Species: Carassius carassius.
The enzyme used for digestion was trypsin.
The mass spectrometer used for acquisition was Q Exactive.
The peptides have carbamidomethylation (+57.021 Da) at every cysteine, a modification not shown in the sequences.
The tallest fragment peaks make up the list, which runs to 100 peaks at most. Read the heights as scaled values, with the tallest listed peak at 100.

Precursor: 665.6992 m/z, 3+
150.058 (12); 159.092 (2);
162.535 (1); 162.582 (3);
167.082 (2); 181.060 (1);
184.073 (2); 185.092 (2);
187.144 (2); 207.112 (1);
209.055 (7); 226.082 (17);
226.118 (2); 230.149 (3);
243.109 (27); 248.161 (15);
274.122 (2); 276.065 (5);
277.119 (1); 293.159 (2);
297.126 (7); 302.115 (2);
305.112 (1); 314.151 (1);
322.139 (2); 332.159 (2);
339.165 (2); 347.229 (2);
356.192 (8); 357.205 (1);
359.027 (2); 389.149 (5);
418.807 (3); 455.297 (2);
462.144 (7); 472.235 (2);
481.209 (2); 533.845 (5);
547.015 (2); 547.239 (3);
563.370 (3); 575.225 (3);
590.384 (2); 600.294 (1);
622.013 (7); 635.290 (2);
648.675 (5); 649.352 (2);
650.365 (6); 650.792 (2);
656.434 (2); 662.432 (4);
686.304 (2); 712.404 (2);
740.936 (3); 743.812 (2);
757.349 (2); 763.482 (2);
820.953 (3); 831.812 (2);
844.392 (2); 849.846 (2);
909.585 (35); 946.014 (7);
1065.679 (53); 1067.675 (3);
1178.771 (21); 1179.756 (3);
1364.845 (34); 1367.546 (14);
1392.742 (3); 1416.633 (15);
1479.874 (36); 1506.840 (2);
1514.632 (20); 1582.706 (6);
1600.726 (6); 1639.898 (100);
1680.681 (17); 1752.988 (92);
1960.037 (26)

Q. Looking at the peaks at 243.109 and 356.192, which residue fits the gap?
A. The difference is 113.083, which corresponds to leucine or isoleucine (L/I), residue mass 113.084.

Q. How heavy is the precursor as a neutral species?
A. Taking the proton mass 1.00728 off the m/z and then multiplying by 3 gives 1994.076 Da.

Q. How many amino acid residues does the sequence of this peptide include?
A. 17 residues long.

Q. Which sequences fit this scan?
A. NQLCDWLGVPRPVLVTK (99%)

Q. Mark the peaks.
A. 1639.898 is y14 | 1752.988 is y15 | 1065.679 is y10 | 1479.874 is y13 | 909.585 is y8 | 1364.845 is y12 | 243.109 is b2 | 1178.771 is y11 | 226.082 is b2-NH3 | 248.161 is y2 | 356.192 is b3 | 462.144 is int. CDW | 389.149 is int. LCD | 276.065 is int. CD | 662.432 is int. PRPVLV | 563.370 is int. PRPVL | 575.225 is int. LCDW | 230.149 is y2-H2O | 455.297 is y8++ | 339.165 is b3-NH3 | 159.092 is Imm-W | 656.434 is y6 | 302.115 is int. DW | 347.229 is y3 | 274.122 is int. LC

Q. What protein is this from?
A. Tubulin-specific chaperone D (tbcd, A0A6P6KFF9, Carassius auratus), residues 1171 to 1187.

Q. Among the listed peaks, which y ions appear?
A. y2, y3, y6, y8, y10, y11, y12, y13, y14 and y15.